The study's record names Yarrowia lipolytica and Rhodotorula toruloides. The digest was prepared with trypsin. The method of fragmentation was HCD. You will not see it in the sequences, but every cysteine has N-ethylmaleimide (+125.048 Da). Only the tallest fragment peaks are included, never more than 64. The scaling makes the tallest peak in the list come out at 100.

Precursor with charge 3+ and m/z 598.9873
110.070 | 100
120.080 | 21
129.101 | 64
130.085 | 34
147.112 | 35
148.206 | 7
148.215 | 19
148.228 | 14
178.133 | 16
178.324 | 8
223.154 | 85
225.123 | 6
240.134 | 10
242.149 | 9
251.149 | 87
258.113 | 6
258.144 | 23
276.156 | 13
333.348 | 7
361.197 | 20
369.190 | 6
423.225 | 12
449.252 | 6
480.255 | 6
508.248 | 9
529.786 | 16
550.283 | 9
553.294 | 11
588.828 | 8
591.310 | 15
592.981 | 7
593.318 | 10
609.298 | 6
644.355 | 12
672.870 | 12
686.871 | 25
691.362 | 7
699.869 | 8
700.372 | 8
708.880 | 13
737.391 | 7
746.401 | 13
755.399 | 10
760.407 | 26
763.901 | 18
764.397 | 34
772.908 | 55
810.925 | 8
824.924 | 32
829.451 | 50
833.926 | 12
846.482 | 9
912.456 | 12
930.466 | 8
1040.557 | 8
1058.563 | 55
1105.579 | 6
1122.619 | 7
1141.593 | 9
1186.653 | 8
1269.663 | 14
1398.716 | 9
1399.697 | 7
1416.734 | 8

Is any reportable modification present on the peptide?
Modifications to report: none.

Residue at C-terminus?
Residue: lysine (K).

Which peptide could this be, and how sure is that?
HLQETKPDRVPAFEK
Confidence in the match: 0.99

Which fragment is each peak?
y1 (147.112), y2 (276.156), y3 (423.225), y5 (591.310), y7 (846.482), y9 (1058.563), y9²⁺ (529.786), y10 (1186.653), y11²⁺ (644.355), y12 (1416.734), y12²⁺ (708.880), y13²⁺ (772.908), y14²⁺ (829.451), b2 (251.149), b4 (508.248), b5 (609.298), b6 (737.391), b9 (1105.579), b9²⁺ (553.294), b12²⁺ (686.871), b13²⁺ (760.407), b14²⁺ (824.924), y1-H2O (129.101), y1-NH3 (130.085), y2-H2O (258.144), y9-H2O (1040.557), y12-H2O (1398.716), y12-NH3 (1399.697), y12-H2O²⁺ (699.869), y12-NH3²⁺ (700.372), y13-H2O²⁺ (763.901), y13-NH3²⁺ (764.397), b3-H2O (361.197), a2 (223.154), a4 (480.255), precursor-H2O³⁺ (592.981), precursor-NH3³⁺ (593.318), int. LQ (242.149), int. PDR (369.190), H immonium (110.070), F immonium (120.080)

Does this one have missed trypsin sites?
1 missed, following R9.